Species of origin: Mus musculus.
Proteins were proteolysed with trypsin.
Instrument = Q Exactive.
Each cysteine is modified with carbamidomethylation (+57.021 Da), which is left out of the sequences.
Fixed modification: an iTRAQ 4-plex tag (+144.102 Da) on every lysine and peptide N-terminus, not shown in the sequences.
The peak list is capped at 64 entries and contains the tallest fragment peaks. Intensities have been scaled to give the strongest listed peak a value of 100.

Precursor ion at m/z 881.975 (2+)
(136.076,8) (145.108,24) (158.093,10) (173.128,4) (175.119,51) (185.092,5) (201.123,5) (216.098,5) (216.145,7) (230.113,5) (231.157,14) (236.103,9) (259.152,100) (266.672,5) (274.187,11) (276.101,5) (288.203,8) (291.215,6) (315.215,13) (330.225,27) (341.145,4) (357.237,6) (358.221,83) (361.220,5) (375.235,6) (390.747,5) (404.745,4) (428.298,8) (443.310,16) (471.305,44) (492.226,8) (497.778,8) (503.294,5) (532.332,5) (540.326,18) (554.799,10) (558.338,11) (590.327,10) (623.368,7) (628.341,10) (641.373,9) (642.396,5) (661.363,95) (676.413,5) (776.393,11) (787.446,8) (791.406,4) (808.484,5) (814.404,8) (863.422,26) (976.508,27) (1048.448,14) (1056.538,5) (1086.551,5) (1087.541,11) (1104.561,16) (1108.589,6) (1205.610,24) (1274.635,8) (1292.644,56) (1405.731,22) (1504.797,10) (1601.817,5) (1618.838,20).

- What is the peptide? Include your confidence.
  NVLSTQLSDASQSLR, probability 0.99

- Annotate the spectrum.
  145.108 = whole tag; 158.093 = y1-NH3; 173.128 = LS-CO internal; 175.119 = y1; 201.123 = LS internal; 216.098 = SQ internal; 230.113 = TQ internal; 231.157 = a1; 259.152 = b1; 288.203 = y2; 330.225 = a2; 358.221 = b2; 375.235 = y3; 443.310 = a3; 471.305 = b3; 503.294 = y4; 540.326 = b4-H2O; 558.338 = b4; 590.327 = y5; 641.373 = b5-H2O; 661.363 = y6; 776.393 = y7; 787.446 = b6; 863.422 = y8; 976.508 = y9; 1086.551 = y10-H2O; 1087.541 = y10-NH3; 1104.561 = y10; 1205.610 = y11; 1274.635 = y12-H2O; 1292.644 = y12; 1405.731 = y13; 1504.797 = y14

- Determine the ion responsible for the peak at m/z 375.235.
  m/z 375.235, ion y3, the last 3 residues (SLR), charge 1+.

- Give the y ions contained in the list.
  y1, y2, y3, y4, y5, y6, y7, y8, y9, y10, y11, y12, y13 and y14.

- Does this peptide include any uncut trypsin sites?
  None were missed.